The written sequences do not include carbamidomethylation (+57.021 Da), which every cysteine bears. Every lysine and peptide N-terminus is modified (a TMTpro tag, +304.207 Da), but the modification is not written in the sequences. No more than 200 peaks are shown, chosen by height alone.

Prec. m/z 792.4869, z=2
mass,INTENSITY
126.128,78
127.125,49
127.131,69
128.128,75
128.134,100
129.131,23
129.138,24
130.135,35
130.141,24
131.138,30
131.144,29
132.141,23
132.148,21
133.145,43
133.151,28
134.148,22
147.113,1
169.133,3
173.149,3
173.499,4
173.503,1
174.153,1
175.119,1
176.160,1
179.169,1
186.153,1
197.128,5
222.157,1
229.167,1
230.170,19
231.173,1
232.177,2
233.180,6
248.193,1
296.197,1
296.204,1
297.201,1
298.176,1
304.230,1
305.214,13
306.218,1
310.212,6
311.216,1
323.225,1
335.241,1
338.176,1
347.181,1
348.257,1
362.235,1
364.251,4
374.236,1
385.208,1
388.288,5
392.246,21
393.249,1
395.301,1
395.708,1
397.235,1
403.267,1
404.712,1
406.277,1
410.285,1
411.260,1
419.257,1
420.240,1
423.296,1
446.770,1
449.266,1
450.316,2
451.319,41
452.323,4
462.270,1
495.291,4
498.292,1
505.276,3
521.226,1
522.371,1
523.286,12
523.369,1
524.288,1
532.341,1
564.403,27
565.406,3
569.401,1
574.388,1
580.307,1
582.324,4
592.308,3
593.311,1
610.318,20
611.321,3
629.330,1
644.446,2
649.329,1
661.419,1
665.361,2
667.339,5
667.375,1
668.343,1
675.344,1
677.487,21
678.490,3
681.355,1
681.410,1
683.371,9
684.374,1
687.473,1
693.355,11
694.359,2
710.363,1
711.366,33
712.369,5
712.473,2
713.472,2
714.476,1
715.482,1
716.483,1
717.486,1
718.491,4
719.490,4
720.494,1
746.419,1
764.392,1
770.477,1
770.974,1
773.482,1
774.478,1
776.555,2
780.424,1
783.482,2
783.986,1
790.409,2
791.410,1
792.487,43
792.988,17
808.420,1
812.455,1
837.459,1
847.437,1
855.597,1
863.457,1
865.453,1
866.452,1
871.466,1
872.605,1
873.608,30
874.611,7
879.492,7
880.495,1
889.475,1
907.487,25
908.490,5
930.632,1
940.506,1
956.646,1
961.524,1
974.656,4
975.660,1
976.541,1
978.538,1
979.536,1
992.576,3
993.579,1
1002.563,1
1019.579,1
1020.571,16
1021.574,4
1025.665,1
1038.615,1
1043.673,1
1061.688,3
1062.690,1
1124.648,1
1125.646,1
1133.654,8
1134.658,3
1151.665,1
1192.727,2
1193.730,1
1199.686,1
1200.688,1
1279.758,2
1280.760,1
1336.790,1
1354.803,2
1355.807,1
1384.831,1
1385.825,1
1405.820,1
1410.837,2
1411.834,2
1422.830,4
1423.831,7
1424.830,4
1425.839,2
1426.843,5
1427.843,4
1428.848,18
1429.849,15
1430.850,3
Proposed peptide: SMSTPVILK
Match confidence: very high, 99%
Close rivals: none
Elemental formula: C59[13C]14H128N12[15N]4O19S
Mass error: -1.3 ppm
Backbone bonds with an ion: 8 of 8
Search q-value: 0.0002
Protein: Acyl-CoA thioesterase 9 (Acot9, F7ETS0)
Organism: Rattus norvegicus
Observed mass: 1582.959 Da
Matched peaks: y1 = 451.319; y2 = 564.403; y3 = 677.487; y4 = 776.555; y5 = 873.608; y6 = 974.656; y7 = 1061.688; y8 = 1192.727; b1 = 392.246; b2 = 523.286; b3 = 610.318; b4 = 711.366; b5 = 808.420; b6 = 907.487; b7 = 1020.571; b8 = 1133.654; y6-H2O = 956.646; y7-H2O = 1043.673; b2-H2O = 505.276; b3-H2O = 592.308; b4-H2O = 693.355; b5-H2O = 790.409; b6-H2O = 889.475; b7-H2O = 1002.563; a1 = 364.251; a2 = 495.291; a3 = 582.324; a4 = 683.371; a5 = 780.424; a6 = 879.492; a7 = 992.576; precursor-H2O(2+) = 783.482; precursor(2+) = 792.487; internal PV-CO = 169.133; internal PV = 197.128; internal TPV = 298.176; internal PVI = 310.212; internal STPV = 385.208; internal TPVI = 411.260; internal PVIL = 423.296; whole tag = 305.214; reporter = 126.128; reporter = 127.125; reporter = 127.131; reporter = 128.128; reporter = 128.134; reporter = 129.131; reporter = 129.138; reporter = 130.135; reporter = 130.141; reporter = 131.138; reporter = 131.144; reporter = 132.141; reporter = 132.148; reporter = 133.145; reporter = 133.151; reporter = 134.148; whole tag 13C = 306.218; internal PVI 13C = 311.216; b1 13C = 393.249; y1 13C = 452.323; b2 13C = 524.288; y2 13C = 565.406; b3-H2O 13C = 593.311; b3 13C = 611.321; y3 13C = 678.490; a4 13C = 684.374; b4-H2O 13C = 694.359; b4 13C = 712.369; precursor-H2O(2+) 13C = 783.986; b5-H2O 13C = 791.410; precursor(2+) 13C = 792.988; y5 13C = 874.611; a6 13C = 880.495; b6 13C = 908.490; y6 13C = 975.660; a7 13C = 993.579; b7 13C = 1021.574; y7 13C = 1062.690; b8 13C = 1134.658; y8 13C = 1193.730

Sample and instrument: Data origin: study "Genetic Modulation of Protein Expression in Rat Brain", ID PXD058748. Organism(s): Rattus norvegicus. Sample conditions: material: whole brain. Digestion was done with trypsin. The instrument was Orbitrap Fusion, and the fragmentation method was HCD.